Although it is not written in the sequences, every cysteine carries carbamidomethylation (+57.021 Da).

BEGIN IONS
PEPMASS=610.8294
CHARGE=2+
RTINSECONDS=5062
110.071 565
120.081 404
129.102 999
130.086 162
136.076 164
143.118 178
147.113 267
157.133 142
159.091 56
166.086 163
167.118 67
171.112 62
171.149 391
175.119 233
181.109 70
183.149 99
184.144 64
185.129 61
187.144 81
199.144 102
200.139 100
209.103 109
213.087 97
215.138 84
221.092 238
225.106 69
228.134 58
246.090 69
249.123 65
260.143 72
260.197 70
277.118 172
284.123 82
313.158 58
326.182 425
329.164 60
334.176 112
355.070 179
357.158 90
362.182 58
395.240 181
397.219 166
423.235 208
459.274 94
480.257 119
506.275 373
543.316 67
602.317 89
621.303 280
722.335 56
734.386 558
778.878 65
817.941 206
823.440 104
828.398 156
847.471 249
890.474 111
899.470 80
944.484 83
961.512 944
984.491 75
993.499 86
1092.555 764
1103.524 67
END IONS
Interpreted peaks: y1 (175.119) | b2 (260.143) | b3-NH3 (357.158) | y4 (506.275) | parent-NH3^2+ (602.317) | y5 (621.303) | y6 (734.386) | y7 (847.471) | y8-NH3 (944.484) | y8 (961.512) | y9 (1092.555)
Leading candidate: KMNIIDSMLR, 99%
Modifications: none
Chemical formula: C51H93N15O15S2
Calculated monoisotopic mass: 1219.6417 Da
Precursor mass error: +2.1 ppm
Matched intensity: 32%
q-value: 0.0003
Protein match: Retinal guanylyl cyclase 1 (GUCY2D, P55203)
Protein positions: 818-827
Protein's organism: Bos taurus
Measured neutral mass: 1219.644 Da

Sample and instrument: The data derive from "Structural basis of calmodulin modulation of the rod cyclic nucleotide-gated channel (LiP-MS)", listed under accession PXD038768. Sample species: Bos taurus. The peptides come from proteins digested with trypsin. Acquired on Orbitrap Exploris 480 with HCD.